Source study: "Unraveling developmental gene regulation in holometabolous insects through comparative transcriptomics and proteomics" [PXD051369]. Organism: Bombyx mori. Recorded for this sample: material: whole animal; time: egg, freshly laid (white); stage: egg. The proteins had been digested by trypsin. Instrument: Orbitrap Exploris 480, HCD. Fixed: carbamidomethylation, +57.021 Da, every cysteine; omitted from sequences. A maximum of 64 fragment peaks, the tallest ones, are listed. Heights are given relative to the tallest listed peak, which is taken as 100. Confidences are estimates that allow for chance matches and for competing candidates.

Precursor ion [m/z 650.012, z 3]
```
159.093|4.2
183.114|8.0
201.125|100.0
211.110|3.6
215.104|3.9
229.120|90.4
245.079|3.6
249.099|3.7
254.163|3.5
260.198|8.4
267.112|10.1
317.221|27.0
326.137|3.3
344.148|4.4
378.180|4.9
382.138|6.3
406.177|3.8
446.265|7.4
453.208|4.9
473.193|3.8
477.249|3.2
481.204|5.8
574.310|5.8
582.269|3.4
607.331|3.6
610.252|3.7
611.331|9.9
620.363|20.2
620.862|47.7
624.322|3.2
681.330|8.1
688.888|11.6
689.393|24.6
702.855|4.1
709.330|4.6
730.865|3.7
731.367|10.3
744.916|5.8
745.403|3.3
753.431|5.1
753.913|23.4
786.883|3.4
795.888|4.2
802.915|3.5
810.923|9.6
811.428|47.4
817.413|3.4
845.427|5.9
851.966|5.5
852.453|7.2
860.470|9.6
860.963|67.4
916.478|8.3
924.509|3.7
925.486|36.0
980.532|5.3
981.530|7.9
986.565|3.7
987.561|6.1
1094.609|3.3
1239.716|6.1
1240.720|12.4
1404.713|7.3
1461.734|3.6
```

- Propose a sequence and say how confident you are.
  VEVDEHPRPQTTLEGLK (almost certain)

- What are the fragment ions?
  260.198: y2; 317.221: y3; 446.265: y4; 986.565: y9; 1239.716: y11; 620.363: y11++; 688.888: y12++; 810.923: y14++; 860.470: y15++; 229.120: b2; 709.330: b6; 851.966: y15-NH3++; 916.478: y16-NH3++; 211.110: b2-H2O; 201.125: a2; 681.330: a6; 326.137: int EVD-H2O; 344.148: int EVD; 382.138: int DEH; 473.193: int EVDE

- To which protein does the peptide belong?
  Putative acetyl transferase (Bmat1, C6L8Q2), residues 219 to 235.

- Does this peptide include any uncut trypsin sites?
  No missed cleavages.